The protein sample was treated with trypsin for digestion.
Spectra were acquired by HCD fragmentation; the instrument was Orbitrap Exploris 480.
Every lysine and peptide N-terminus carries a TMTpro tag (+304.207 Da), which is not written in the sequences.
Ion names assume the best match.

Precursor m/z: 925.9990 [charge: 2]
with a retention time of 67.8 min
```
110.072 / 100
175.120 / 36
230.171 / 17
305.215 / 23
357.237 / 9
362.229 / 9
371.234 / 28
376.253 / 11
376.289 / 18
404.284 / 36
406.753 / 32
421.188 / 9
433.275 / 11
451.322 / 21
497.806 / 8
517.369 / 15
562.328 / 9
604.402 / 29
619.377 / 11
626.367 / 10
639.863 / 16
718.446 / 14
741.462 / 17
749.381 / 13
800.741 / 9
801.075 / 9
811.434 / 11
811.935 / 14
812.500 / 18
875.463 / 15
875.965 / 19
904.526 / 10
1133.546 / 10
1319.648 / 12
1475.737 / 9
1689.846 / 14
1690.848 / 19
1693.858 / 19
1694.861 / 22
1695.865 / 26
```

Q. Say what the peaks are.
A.
| m/z | ion |
|---|---|
| 175.120 | y1 |
| 421.188 | y3 |
| 1133.546 | y9 |
| 1319.648 | y11 |
| 1475.737 | y13 |
| 376.253 | b1 |
| 433.275 | b2 |
| 619.377 | b4 |
| 718.446 | b5 |
| 904.526 | b6 |
| 305.215 | cleaved tag |

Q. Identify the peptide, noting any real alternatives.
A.
- AGVSVWVQAVEMDR (almost certain, 99%)

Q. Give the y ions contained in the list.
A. y1, y3, y9, y11 and y13.

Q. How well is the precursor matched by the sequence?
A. Theory gives m/z 925.9913; the error is then +8.3 ppm.

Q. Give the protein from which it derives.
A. START domain-containing protein 10 (Stard10, Q9JMD3), residues 50 to 63.